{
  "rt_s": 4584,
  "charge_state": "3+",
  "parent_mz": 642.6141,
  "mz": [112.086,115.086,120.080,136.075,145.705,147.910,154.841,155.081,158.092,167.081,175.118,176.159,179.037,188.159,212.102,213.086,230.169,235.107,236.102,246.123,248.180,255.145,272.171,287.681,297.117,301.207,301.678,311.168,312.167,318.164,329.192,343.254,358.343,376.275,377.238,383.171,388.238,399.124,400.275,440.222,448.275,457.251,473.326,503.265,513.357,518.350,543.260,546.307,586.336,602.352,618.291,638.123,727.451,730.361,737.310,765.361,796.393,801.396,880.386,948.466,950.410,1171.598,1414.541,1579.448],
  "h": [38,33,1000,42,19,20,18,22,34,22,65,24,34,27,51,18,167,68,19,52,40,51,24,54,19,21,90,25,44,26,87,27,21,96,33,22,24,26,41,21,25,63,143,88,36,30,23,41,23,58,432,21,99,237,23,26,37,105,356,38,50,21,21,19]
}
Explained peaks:
- 175.118: y1
- 272.171: y2
- 329.192: y3
- 457.251: y4
- 388.238: b2
- 503.265: b3
- 618.291: b4
- 765.361: b5
- 880.386: b6
- 158.092: y1-NH3
- 255.145: y2-NH3
- 312.167: y3-NH3
- 440.222: y4-NH3
- 730.361: y7-H3PO4
- 801.396: y8-H3PO4
- 948.466: y9-H3PO4
- 155.081: internal GP
- 112.086: imm R-NH3
- 120.080: imm F
- 230.169: intact tag
Proposed peptide: [+229.1629]-GTDDFDFAGS[+79.9663]FQGPR, 0.99
Mods: a TMT 6/10/11-plex tag on the N-terminus and phosphorylation on S10
Elemental formula: C79[13C]4H118N20[15N]O30P
Calculated monoisotopic mass: 1924.8196 Da
Precursor error: +0.5 ppm
Bonds covered: 9 of 14
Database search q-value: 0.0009
Source protein: CCAAT/enhancer-binding protein zeta (CEBPZ, Q03701)
Protein positions: 950-964
Neutral mass: 1924.820 Da

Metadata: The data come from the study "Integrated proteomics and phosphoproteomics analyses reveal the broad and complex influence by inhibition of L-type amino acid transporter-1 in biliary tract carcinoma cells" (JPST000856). Material from Homo sapiens was analysed. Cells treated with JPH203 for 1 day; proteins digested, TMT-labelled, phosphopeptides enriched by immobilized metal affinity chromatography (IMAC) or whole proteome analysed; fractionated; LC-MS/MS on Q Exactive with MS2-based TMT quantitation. Experimental condition: strain: KKU-213; material: biliary tract cancer cells; extract: IMAC phosphopeptide enrichment. The proteins were cleaved with trypsin. The experiment used Q Exactive as its mass spectrometer.